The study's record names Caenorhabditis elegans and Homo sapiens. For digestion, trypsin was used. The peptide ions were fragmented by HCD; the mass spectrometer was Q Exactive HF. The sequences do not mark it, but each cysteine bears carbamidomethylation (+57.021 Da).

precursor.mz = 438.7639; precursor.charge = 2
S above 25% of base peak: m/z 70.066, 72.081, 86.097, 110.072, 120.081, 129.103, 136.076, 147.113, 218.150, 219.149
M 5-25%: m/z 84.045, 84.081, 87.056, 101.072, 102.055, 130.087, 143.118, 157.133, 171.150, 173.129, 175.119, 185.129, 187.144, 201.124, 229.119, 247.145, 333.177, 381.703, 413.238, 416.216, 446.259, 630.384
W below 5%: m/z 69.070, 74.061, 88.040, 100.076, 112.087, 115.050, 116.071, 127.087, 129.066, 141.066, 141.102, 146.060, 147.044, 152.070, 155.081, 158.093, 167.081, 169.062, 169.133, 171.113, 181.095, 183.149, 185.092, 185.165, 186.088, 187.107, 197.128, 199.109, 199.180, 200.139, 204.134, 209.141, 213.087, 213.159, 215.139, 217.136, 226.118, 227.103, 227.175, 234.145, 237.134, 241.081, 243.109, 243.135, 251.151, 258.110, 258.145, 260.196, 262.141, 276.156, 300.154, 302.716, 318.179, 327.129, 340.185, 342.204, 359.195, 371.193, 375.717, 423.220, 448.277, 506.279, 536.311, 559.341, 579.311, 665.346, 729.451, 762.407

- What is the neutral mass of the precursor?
  Applying (m/z − 1.00728) × 2 yields 875.513 Da.

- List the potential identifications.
  FVAIIDAK (99%)

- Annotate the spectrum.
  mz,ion
72.081,immonium V
84.081,immonium K-NH3
86.097,immonium L/I
88.040,immonium D
120.081,immonium F
129.103,y1-H2O
130.087,y1-NH3
143.118,internal-VA-CO
147.113,y1
157.133,internal-AI-CO
171.113,internal-VA
185.129,internal-AI
199.180,internal-II-CO
200.139,y2-H2O
201.124,y2-NH3
218.150,y2
219.149,a2
227.175,internal-II
229.119,internal-ID
247.145,b2
300.154,internal-IDA
318.179,b3
333.177,y3
342.204,internal-IID
413.238,internal-AIID
446.259,y4
559.341,y5
630.384,y6
729.451,y7

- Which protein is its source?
  BIG2 domain-containing protein (npp-12, P91495, Caenorhabditis elegans), residues 411 to 418.